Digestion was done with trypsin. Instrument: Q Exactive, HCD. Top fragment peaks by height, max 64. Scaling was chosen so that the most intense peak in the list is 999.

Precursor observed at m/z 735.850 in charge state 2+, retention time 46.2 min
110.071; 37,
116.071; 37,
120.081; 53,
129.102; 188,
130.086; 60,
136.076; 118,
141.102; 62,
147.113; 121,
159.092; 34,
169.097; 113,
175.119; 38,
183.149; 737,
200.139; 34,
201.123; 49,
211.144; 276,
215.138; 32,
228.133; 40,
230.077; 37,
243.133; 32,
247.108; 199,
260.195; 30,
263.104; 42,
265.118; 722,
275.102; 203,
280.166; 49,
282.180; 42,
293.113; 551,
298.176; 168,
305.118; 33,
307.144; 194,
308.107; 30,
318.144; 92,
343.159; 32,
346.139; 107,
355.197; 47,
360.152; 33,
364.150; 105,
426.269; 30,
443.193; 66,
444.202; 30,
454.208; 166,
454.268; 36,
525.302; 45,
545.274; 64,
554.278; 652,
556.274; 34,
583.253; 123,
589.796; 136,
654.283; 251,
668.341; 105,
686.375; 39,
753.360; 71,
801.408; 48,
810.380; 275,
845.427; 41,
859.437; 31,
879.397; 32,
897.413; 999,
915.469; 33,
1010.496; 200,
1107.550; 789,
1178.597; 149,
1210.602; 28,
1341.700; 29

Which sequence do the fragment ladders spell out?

The neutral mass is 1469.685 Da for the 2+ precursor at m/z 735.850.

y ions: C-terminus first, starting mass water plus a proton (19.018):
y1 147.113: +128.095 = K
y2 307.144: +160.031 = C(+57.02)
y3 454.208: +147.064 = F
y4 583.253: +129.045 = E
y6 753.360: +170.107 = a gap that may be A + V, or G + L/I (this step gives no order)
y7 810.380: +57.020 = G
y8 897.413: +87.033 = S
y9 1010.496: +113.083 = L/I
y10 1107.550: +97.054 = P
From the last y ion to the whole peptide (MH+): 363.14 = a stretch that the mass alone does not identify

From the N-terminus, the b series, with one proton (1.007) as its origin:
b2 293.113: +292.106 = a gap that may be E + Y (this step gives no order)
b3 364.150: +71.037 = A

Result: [292.106 Da]APLSG[170.107 Da]EFC(+57.02)K, incomplete where a mass is shown. Mass does not tell L from I, so L stands for either.

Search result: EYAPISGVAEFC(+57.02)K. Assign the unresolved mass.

292.106 Da is EY, whose residues add up to 292.106.
170.107 Da is VA, whose residues add up to 170.106.
Whole peptide: calculated 1469.686 Da, measured 1469.685.

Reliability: 0.99
Fragment assignments: 120.08: immonium F, 129.10: y1-18, 130.09: y1-17, 136.08: immonium Y, 141.10: int(AP-28), 147.11: y1, 169.10: int(AP), 183.15: int(PI-28), 201.12: int(IS), 211.14: int(PI), 228.13: int(GVA), 265.12: a2, 275.10: b2-18, 280.17: int(PIS-18), 282.18: int(API), 293.11: b2, 298.18: int(PIS), 307.14: y2, 308.11: int(FC(+57.02)), 346.14: b3-18, 355.20: int(PISG), 364.15: b3, 443.19: b4-18, 454.21: y3, 454.27: int(PISGV), 525.30: int(PISGVA), 545.27: y10-18(2+), 554.28: y10(2+), 556.27: b5-18, 583.25: y4, 589.80: y11(2+), 753.36: y6, 810.38: y7, 879.40: y8-18, 897.41: y8, 1010.50: y9, 1107.55: y10